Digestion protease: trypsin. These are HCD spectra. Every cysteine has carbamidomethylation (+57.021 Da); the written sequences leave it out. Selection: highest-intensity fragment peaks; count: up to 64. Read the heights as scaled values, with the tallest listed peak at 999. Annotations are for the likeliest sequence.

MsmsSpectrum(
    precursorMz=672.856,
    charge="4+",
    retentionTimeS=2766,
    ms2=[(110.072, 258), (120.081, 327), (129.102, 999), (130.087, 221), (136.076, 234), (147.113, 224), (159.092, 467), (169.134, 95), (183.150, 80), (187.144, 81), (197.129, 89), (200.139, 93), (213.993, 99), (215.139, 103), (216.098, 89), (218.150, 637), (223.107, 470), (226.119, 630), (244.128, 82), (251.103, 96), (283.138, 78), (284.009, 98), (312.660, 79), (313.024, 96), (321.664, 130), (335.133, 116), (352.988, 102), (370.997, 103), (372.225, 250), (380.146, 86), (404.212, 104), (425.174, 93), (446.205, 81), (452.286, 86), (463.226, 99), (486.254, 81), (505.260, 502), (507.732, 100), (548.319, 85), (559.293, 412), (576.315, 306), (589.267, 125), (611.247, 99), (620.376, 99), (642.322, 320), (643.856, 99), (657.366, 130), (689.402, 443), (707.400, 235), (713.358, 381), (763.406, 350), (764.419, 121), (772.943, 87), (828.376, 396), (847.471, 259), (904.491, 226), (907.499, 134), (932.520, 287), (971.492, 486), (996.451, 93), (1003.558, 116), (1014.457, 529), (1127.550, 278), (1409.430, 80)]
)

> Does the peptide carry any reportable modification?
No reportable modification.

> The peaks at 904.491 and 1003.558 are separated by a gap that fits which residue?
The residue matching the gap of 99.067 is valine (V), residue mass 99.068.

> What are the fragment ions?
y1+ +K	147.113
y2+ +A	218.150
y4+ +GE	404.212
y5+ +T	505.260
y6+ +H	642.322
y6++	321.664
y7+ +A	713.358
y8+ +D	828.376
y9+ +W	1014.457
y9++	507.732
y10+ +I	1127.550
b4+	463.226
b5+ +I	576.315
b6+ +L	689.402
b8+ +SA	847.471
b9+ +G	904.491
b10+ +V	1003.558
y1-H2O+	129.102
y1-NH3+	130.087
y2-H2O+	200.139
y5-H2O++	244.128
y6-H2O++	312.660
y9-H2O+	996.451
b3-NH3+	283.138
b4-NH3+	446.205
b5-NH3+	559.293
a5+	548.319
internal TI-CO	187.144
internal TI-H2O	197.129
internal TI	215.139
internal SAG	216.098
internal GNY	335.133
imm H	110.072
imm Y	136.076
imm W	159.092

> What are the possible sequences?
{"KGNYILSAGVDKTTIIWDAHTGEAK": "very strong, 99%"}

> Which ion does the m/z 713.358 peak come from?
For m/z 713.358, the assignment is y7+: the last 7 residues (AHTGEAK), charge 1+.

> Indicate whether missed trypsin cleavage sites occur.
The sequence shows 2: after K1 and K12.